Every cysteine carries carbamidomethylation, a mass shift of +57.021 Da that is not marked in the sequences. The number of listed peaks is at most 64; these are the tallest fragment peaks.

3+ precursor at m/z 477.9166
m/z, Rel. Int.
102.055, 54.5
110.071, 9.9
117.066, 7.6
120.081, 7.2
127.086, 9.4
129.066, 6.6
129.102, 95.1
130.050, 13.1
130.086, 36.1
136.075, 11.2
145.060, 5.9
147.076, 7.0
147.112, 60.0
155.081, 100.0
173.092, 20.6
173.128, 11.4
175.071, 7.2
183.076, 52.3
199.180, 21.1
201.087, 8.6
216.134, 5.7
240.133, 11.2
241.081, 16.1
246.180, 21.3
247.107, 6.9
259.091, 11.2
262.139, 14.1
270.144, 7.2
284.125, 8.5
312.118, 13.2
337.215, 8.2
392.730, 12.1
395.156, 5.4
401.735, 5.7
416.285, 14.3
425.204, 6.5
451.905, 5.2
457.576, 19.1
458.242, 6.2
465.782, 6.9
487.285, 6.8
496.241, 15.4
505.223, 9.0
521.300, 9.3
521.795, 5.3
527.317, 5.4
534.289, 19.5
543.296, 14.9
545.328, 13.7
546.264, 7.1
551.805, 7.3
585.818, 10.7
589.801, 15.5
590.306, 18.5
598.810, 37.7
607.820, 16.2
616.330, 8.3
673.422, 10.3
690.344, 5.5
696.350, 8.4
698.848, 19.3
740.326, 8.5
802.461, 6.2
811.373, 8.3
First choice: EAEEK[+43.0058]EKEGIVK (very likely)
Formula: C60H102N16O24
Monoisotopic mass: 1430.7253 Da
Intensity explained: 47%
Taxon: Homo sapiens
Matched peaks: 102.055 (a1) | 129.102 (y1-H2O) | 130.086 (y1-NH3) | 147.112 (y1) | 173.092 (a2) | 183.076 (b2-H2O) | 201.087 (b2) | 246.180 (y2) | 312.118 (b3-H2O) | 337.215 (y6^2) | 392.730 (y7-H2O^2) | 401.735 (y7^2) | 416.285 (y4) | 487.285 (y8^2) | 527.317 (y5-H2O) | 543.296 (y9-NH3^2) | 545.328 (y5) | 551.805 (y9^2) | 607.820 (y10-NH3^2) | 616.330 (y10^2) | 673.422 (y6) | 802.461 (y7)

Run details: The biological material was derived from Homo sapiens. The sample: strain: LoVo. enzyme=trypsin. Ions fragmented via HCD.